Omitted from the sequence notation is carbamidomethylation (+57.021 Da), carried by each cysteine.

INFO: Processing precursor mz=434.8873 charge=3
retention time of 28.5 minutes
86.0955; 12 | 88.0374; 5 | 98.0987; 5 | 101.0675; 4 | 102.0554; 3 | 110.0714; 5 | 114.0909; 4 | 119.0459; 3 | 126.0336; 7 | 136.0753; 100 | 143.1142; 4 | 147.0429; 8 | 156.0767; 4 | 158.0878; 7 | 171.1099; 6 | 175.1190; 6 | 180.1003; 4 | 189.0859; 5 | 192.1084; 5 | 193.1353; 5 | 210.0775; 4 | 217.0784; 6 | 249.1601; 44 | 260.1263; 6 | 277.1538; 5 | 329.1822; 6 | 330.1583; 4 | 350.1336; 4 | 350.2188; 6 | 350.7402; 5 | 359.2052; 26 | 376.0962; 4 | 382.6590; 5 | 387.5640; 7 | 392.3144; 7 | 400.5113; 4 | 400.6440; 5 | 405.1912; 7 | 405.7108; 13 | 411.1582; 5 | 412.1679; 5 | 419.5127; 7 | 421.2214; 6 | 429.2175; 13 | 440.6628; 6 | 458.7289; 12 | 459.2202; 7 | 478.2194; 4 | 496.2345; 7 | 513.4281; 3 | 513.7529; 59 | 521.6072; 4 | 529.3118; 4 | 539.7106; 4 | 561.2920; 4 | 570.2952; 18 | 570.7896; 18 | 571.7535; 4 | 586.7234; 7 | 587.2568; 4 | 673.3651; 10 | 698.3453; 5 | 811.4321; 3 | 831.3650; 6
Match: YLSEHGSGLPSR (confidence 0.99)
Bond coverage: 8 of 11; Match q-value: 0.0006; Species: Haloferax mediterranei
Fragment assignments:
y1 175.1190
y3 359.2052
y5 529.3118
y7 673.3651
y8++ 405.7108
y10++ 513.7529
y11++ 570.2952
b2 277.1538
b8 831.3650
y11-H2O++ 561.2920
a2 249.1601
immonium L/I 86.0955
immonium E 102.0554
immonium H 110.0714
immonium Y 136.0753

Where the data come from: The specimen is from Haloferax mediterranei ATCC 33500. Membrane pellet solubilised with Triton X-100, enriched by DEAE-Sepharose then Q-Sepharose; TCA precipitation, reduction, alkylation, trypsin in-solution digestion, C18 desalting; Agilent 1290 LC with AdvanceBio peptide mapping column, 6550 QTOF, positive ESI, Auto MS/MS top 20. Conditions of this sample: strain: R-4 (ATCC 33500); material: membrane fraction (detergent micelles); genotype: wild type; treatment: anaerobic with 50 mM nitrate (denitrifying); time: 6 days anaerobic incubation; medium: 20% salt water with 0.5% yeast extract; extract: Triton X-100 solubilised membrane proteins; method: reversed-phase peptide LC, positive ESI QTOF, Auto MS/MS. Protease for the digest: trypsin. Ion dissociation was performed by CID.